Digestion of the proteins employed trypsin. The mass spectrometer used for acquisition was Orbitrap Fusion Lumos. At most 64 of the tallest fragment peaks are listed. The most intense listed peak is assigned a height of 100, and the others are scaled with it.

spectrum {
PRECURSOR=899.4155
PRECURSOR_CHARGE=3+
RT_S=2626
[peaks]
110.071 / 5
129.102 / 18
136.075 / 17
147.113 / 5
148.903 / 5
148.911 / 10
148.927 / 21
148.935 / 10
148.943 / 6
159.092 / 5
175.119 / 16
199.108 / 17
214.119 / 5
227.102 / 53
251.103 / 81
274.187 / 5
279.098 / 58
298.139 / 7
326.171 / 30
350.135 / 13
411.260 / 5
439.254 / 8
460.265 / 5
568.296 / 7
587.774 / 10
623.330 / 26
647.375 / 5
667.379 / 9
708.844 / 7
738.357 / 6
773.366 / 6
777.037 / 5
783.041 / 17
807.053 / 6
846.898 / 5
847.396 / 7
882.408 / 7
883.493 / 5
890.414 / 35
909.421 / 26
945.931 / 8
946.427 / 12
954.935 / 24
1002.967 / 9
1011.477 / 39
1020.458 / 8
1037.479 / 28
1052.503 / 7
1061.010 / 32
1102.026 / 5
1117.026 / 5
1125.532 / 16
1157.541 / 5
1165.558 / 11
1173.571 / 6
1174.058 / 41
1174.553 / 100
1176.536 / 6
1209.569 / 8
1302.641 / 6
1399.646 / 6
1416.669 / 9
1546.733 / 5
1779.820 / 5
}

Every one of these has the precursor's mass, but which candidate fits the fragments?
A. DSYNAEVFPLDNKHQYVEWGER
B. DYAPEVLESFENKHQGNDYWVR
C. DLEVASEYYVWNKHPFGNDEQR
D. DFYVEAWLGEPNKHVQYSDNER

Option: B; peptide: DYAPEVLESFENKHQGNDYWVR. For the b and y ions, the match counts are 1 for A, 23 for B, 1 for C and 1 for D.

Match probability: 0.99
Labelled peaks: 175.12 (y1+), 274.19 (y2+), 460.27 (y3+), 623.33 (y4+), 738.36 (y5+), 909.42 (y7+), 1037.48 (y8+), 587.77 (y9++), 1302.64 (y10+), 1416.67 (y11+), 708.84 (y11++), 773.37 (y12++), 846.90 (y13++), 1779.82 (y14+), 890.41 (y14++), 954.94 (y15++), 1011.48 (y16++), 1061.01 (y17++), 1125.53 (y18++), 1174.06 (y19++), 783.04 (y19+++), 1209.57 (y20++), 279.10 (b2+), 350.14 (b3+), 1020.46 (y8-NH3+), 1399.65 (y11-NH3+), 945.93 (y15-H2O++), 946.43 (y15-NH3++), 1002.97 (y16-NH3++), 1052.50 (y17-NH3++), 1117.03 (y18-NH3++), 251.10 (a2+), 199.11 (PE-CO internal), 227.10 (PE internal), 298.14 (APE internal), 326.17 (PEV internal), 439.25 (PEVL internal), 568.30 (PEVLE internal), 110.07 (imm. H), 136.08 (imm. Y), 159.09 (imm. W), 847.40 (y13++ isotope), 1174.55 (y19++ isotope)